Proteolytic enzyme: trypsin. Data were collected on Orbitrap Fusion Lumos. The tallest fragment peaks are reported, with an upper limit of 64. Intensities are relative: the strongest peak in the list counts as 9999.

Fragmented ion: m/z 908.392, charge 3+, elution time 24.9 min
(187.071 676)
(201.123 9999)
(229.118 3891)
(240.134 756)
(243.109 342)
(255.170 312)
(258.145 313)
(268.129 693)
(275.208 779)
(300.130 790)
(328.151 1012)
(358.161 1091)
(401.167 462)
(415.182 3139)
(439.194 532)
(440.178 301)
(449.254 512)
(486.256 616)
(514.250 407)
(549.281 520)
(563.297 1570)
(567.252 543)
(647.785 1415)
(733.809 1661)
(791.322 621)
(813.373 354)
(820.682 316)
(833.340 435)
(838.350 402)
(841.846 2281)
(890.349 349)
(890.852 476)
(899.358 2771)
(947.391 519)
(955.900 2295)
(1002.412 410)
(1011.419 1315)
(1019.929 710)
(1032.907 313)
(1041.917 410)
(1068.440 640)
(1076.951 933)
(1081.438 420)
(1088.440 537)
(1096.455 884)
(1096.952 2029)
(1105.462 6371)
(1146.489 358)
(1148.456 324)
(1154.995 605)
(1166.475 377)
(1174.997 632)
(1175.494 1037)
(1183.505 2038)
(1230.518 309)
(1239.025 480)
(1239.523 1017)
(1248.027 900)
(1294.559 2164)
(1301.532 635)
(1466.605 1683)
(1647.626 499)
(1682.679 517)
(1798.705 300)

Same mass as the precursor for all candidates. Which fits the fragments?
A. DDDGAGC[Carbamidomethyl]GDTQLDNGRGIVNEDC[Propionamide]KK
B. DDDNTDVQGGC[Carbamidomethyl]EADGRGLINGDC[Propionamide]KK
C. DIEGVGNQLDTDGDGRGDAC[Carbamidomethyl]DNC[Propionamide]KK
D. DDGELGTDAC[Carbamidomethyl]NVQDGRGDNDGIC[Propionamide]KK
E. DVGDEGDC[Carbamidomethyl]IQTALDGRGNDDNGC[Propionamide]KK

Best fit: C
Match counts for b and y ions: 3 for A, 2 for B, 25 for C, 3 for D and 2 for E.

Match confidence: strong, 90%
Identified fragments: 275.208 [y2] | 449.254 [y3] | 563.297 [y4] | 838.350 [y6] | 1081.438 [y9] | 1294.559 [y11] | 647.785 [y11++] | 1466.605 [y13] | 733.809 [y13++] | 791.322 [y14++] | 1682.679 [y15] | 841.846 [y15++] | 899.358 [y16++] | 955.900 [y17++] | 1019.929 [y18++] | 1076.951 [y19++] | 1105.462 [y20++] | 1154.995 [y21++] | 1183.505 [y22++] | 1248.027 [y23++] | 229.118 [b2] | 358.161 [b3] | 415.182 [b4] | 514.250 [b5] | 813.373 [b8] | 890.349 [y16-H2O++] | 890.852 [y16-NH3++] | 947.391 [y17-NH3++] | 1011.419 [y18-NH3++] | 1068.440 [y19-NH3++] | 1096.455 [y20-H2O++] | 1096.952 [y20-NH3++] | 1146.489 [y21-NH3++] | 1174.997 [y22-NH3++] | 1239.025 [y23-H2O++] | 1239.523 [y23-NH3++] | 201.123 [a2] | 486.256 [a5] | 187.071 [internal EG] | 243.109 [internal NQ] | 300.130 [internal GNQ] | 1175.494 [y22-NH3++ iso1]